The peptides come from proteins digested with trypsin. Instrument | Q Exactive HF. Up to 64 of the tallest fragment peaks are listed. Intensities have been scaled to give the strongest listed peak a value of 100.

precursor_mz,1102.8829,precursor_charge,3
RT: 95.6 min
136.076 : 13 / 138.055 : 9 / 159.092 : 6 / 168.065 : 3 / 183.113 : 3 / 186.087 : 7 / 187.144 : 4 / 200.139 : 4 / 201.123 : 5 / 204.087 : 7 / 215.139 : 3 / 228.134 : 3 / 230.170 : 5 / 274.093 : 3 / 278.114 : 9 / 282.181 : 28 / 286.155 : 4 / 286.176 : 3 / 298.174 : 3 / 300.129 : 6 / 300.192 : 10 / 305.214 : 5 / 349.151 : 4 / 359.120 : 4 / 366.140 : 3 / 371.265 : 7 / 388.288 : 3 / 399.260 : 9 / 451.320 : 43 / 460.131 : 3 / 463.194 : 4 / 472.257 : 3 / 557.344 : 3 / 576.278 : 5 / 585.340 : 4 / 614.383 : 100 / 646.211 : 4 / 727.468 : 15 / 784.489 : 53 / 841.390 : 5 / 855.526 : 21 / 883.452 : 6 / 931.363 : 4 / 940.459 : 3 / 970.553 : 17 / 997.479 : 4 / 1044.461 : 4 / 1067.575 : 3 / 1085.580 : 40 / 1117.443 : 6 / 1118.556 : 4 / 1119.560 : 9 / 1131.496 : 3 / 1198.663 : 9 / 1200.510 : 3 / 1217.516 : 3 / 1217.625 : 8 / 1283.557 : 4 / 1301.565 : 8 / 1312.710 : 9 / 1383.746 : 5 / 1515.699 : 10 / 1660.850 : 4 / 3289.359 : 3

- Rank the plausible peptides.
  #1 ISVVWNDDDSSTLTIYNANIDDAGIYK[+304.2071] - 0.99

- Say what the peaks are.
  imm. Y 136.08, imm. W 159.09, b(2)-H2O 183.11, int NA 186.09, int TL-CO 187.14, int NI-CO 200.14, b(2) 201.12, int TL 215.14, int NI 228.13, int YN 278.11, b(3)-H2O 282.18, int VW 286.16, int SVV 286.18, int NAN 300.13, b(3) 300.19, cleaved tag 305.21, int YNA 349.15, int DDAG 359.12, a(4) 371.27, b(4) 399.26, y(1) 451.32, int NDDD 460.13, int YNAN 463.19, int SVVW 472.26, a(5) 557.34, b(5) 585.34, y(2) 614.38, y(3) 727.47, y(4) 784.49, y(5) 855.53, y(6) 970.55, b(9) 1044.46, y(7)-H2O 1067.58, y(7) 1085.58, b(10) 1131.50, y(8) 1198.66, b(11)-H2O 1200.51, b(12)-H2O 1301.57, y(9) 1312.71, y(10) 1383.75, b(14)-H2O 1515.70, y(12) 1660.85

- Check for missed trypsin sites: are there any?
  Missed cleavages: none.

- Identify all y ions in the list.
  y1, y2, y3, y4, y5, y6, y7, y8, y9, y10 and y12.

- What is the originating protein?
  Neural cell adhesion molecule 1 (Ncam1, P13596), residues 69 to 95.

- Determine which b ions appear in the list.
  b2, b3, b4, b5, b9 and b10.